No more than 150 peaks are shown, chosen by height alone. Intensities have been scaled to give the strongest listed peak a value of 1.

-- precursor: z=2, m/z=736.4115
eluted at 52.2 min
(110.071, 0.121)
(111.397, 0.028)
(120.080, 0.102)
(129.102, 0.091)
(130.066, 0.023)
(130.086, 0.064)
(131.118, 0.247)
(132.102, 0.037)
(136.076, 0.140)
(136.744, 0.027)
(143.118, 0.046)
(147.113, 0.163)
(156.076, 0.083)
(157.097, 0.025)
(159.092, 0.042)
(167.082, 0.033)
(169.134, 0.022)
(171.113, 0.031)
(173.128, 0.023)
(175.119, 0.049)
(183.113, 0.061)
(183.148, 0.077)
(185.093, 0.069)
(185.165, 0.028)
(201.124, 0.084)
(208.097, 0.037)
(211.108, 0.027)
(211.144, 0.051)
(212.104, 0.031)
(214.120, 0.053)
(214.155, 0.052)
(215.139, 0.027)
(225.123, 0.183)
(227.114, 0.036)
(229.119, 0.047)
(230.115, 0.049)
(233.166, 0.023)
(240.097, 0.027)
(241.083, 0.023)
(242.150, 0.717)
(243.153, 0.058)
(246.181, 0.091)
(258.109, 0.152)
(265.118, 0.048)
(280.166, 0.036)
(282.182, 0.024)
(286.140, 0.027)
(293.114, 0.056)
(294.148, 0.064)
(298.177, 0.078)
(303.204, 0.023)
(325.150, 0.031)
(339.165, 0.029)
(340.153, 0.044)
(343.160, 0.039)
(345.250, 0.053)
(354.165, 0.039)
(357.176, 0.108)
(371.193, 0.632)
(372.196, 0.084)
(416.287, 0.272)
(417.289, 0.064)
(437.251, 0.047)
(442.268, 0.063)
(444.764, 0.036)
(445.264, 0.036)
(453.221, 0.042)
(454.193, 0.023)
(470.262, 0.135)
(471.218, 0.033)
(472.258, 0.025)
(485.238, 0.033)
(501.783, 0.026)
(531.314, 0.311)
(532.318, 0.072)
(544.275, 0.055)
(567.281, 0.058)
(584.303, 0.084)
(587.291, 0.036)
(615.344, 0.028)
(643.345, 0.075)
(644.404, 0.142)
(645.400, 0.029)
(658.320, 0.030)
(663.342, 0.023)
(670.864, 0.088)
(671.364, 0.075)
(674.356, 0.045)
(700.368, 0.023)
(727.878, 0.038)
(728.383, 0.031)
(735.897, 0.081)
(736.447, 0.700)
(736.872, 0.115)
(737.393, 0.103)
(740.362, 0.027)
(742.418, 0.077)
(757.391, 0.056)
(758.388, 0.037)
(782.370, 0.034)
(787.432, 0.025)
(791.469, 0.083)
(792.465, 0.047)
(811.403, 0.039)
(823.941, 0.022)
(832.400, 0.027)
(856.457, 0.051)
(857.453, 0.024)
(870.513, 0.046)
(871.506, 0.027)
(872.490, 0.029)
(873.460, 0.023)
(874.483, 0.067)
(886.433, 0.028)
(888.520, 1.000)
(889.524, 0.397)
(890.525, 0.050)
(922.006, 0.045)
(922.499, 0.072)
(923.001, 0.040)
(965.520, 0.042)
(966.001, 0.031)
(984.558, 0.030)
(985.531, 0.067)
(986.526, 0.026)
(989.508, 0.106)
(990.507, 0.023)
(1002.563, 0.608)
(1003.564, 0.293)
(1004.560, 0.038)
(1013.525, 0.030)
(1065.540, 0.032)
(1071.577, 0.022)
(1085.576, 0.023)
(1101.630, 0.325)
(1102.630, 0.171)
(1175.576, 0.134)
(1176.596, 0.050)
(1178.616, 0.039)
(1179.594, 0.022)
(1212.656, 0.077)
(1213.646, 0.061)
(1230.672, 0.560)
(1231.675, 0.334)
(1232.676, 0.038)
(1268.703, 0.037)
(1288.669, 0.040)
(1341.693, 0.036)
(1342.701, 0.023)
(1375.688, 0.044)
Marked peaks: 147.11 y1 +K | 246.18 y2 +V | 345.25 y3 +V | 416.29 y4 +A | 531.31 y5 +N[Deamidated] | 644.40 y6 +L | 791.47 y7 +F | 888.52 y8 +P | 444.76 y8++ | 1002.56 y9 +N | 501.78 y9++ | 1101.63 y10 +V | 1230.67 y11 +E | 242.15 b2 +IQ | 371.19 b3 +E | 470.26 b4 +V | 584.30 b5 +N | 129.10 y1-H2O | 130.09 y1-NH3 | 985.53 y9-NH3 | 1212.66 y11-H2O | 670.86 y12-H2O++ | 225.12 b2-NH3 | 354.17 b3-NH3 | 567.28 b5-NH3 | 663.34 b6-H2O | 811.40 b7-NH3 | 214.16 a2 | 442.27 a4 | 143.12 AV-CO internal | 171.11 AV internal | 201.12 EV-CO internal | 211.11 EV-H2O internal | 212.10 NP internal | 214.12 VN internal | 229.12 EV internal | 230.12 QE-CO internal | 240.10 QE-H2O internal | 258.11 QE internal | 286.14 N[Deamidated]AV internal | 325.15 EVN-H2O internal | 339.17 QEV-H2O internal | 343.16 EVN internal | 357.18 QEV internal | 471.22 QEVN internal | 472.26 NPFL internal | 544.28 PFLN[Deamidated]A internal | 643.35 PFLN[Deamidated]AV internal | 120.08 immonium F | 243.15 b2 isotope | 372.20 b3 isotope | 417.29 y4 isotope | 445.26 y8++ isotope | 532.32 y5 isotope | 671.36 y12-H2O++ isotope | 889.52 y8 isotope | 890.53 y8 2nd isotope | 986.53 y9-NH3 isotope | 1003.56 y9 isotope | 1004.56 y9 2nd isotope | 1102.63 y10 isotope | 1231.68 y11 isotope | 1232.68 y11 2nd isotope
Match: IQEVNPFLN[Deamidated]AVVK - 0.99
Modified residues: deamidation on N9 | Elemental formula: C68H110N16O20 | Calculated monoisotopic mass: 1470.8082 Da | Explained intensity: 65% | Precursor neutral mass: 1470.808 Da

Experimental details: Sample organism: Scophthalmus maximus. Conditions of this sample: material: liver lipid droplets; time: 48 hours post-injection; treatment: PBS injection (control). The protein sample was treated with trypsin for digestion. How were the spectra acquired? On Q Exactive HF, using HCD.